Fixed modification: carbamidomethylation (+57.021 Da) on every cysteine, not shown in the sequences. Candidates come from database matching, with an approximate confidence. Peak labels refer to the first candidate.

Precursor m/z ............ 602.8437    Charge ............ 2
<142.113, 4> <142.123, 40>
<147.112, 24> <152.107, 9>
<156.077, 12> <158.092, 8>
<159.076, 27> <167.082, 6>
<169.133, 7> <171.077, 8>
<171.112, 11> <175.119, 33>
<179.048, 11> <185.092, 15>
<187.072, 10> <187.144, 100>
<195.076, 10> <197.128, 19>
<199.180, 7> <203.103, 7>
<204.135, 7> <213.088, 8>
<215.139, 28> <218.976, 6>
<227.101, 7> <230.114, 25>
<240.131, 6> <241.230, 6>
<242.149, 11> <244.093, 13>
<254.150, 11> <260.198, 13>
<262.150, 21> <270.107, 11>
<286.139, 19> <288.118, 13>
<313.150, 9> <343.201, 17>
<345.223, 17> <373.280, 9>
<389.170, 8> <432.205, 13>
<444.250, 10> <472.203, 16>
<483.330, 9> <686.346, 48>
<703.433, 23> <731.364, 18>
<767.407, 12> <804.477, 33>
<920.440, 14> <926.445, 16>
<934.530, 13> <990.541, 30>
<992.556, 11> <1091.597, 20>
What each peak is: y1 147.112 | a2 187.144 | b2-H2O 197.128 | b2 215.139 | b3-H2O 254.150 | y2 260.198 | internal TGE-H2O 270.107 | internal TGE 288.118 | y3 373.280 | internal TTTQ 432.205 | y4-H2O 483.330 | y6 703.433 | y7 804.477 | y9 990.541 | y10 1091.597
Best match: ITGETTTQLIK
Probability correct: 99%
Alternatives: none found
Mods: none | Chemical formula: C52H93N13O19 | Theoretical neutral mass: 1203.6711 Da | Bonds covered: 7 of 10 | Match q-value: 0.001 | Taxon: Madurella mycetomatis | Precursor neutral mass: 1203.673 Da

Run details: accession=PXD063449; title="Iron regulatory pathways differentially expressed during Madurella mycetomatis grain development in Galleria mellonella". The sample was prepared from Madurella mycetomatis. Sample conditions: strain: MM55; material: mycelia; treatment: iron limitation; time: 7 days; medium: iron-deplete yeast nitrogen base with glucose and glutamine, pH 6.5; extract: SDS lysate, FASP tryptic digest. Cleavage enzyme: trypsin. Acquired on Q Exactive with HCD.